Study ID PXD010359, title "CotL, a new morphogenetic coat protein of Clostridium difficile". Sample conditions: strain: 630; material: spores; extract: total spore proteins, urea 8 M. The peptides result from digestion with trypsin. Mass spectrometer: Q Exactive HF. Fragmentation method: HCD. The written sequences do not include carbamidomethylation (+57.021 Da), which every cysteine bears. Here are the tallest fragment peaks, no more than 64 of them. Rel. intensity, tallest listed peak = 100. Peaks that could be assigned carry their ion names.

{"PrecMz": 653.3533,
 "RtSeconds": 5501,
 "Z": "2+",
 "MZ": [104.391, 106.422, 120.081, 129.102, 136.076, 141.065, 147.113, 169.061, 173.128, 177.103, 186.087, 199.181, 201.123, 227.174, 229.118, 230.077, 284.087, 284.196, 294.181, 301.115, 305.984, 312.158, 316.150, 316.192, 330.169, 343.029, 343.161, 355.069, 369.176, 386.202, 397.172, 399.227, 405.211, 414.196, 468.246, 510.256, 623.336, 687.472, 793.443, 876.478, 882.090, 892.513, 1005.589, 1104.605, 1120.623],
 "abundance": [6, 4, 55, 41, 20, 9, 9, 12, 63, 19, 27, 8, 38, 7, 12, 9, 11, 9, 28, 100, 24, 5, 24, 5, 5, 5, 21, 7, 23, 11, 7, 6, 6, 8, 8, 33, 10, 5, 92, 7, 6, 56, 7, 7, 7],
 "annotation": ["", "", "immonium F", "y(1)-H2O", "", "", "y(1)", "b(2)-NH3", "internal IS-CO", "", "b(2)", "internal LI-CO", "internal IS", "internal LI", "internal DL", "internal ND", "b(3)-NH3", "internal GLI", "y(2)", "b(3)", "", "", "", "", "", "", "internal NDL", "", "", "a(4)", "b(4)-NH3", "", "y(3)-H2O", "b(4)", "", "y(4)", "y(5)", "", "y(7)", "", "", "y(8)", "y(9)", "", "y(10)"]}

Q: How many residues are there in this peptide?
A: The peptide has 12 residues.

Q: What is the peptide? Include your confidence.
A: {"ANDLVGLISEFK": "99%"}

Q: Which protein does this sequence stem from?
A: Argininosuccinate lyase (argH, Q182I5), residues 124 to 135.

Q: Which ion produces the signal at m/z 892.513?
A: m/z 892.513, ion y(8), the last 8 residues (VGLISEFK), charge 1+.

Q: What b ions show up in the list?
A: b2, b3 and b4.